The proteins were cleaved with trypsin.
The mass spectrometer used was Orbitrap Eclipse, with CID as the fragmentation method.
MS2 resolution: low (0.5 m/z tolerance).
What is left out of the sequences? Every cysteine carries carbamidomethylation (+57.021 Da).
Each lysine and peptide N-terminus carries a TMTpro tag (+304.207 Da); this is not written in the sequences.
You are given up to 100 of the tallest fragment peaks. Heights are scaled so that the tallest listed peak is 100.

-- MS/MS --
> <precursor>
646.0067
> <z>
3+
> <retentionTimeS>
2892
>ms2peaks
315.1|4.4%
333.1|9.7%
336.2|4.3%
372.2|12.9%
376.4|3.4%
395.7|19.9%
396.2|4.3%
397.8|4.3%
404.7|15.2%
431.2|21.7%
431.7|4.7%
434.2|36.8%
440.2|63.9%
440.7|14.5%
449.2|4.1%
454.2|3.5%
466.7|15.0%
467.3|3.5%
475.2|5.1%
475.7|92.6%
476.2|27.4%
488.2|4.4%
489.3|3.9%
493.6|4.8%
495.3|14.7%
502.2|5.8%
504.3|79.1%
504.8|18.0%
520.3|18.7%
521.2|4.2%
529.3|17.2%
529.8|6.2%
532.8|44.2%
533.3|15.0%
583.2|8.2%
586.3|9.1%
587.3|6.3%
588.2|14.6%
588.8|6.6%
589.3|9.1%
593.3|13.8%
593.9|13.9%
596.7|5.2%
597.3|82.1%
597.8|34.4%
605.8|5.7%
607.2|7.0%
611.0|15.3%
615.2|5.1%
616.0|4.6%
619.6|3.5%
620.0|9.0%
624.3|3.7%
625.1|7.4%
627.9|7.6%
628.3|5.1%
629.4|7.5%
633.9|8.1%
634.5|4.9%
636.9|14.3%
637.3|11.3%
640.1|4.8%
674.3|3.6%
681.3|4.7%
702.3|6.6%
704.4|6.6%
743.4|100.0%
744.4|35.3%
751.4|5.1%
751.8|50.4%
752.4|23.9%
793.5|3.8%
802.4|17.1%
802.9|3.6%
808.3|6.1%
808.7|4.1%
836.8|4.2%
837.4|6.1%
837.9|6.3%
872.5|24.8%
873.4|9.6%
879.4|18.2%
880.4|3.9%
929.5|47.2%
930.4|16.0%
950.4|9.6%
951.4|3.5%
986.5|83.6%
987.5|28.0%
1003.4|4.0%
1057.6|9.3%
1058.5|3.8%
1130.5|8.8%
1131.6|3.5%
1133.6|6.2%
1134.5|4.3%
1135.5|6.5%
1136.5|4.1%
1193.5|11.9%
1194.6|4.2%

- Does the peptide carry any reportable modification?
  No modifications to list.

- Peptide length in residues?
  19 amino acid residues.

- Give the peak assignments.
  333.1: y3 +SAR; 434.2: y4 +T; 533.3: y5 +V; 743.4: y7 +PL; 372.2: y7++; 872.5: y8 +E; 929.5: y9 +G; 986.5: y10 +G; 1057.6: y11 +A; 529.3: y11++; 593.3: y13++ +GA; 449.2: b2 +GS; 520.3: b3 +A; 607.2: b4 +S; 751.4: b6 +GS; 879.4: b8 +GA; 440.2: b8++; 950.4: b9 +A; 475.7: b9++; 504.3: b10++ +G; 532.8: b11++ +G; 1193.5: b12 +E; 597.3: b12++; 751.8: b15++ +PLV; 802.4: b16++ +T; 629.4: y6-NH3; 431.2: b2-H2O; 466.7: b9-H2O++; 495.3: b10-H2O++; 588.2: b12-H2O++; 636.9: y14++ or b13-H2O++; 521.2: b3 M+1; 873.4: y8 M+1; 880.4: b8 M+1; 930.4: y9 M+1; 951.4: b9 M+1; 987.5: y10 M+1; 1058.5: y11 M+1; 1194.6: b12 M+1

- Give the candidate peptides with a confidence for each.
  GSASGSGAAGGEPLVTSAR
Probability: 99%
Competing matches: none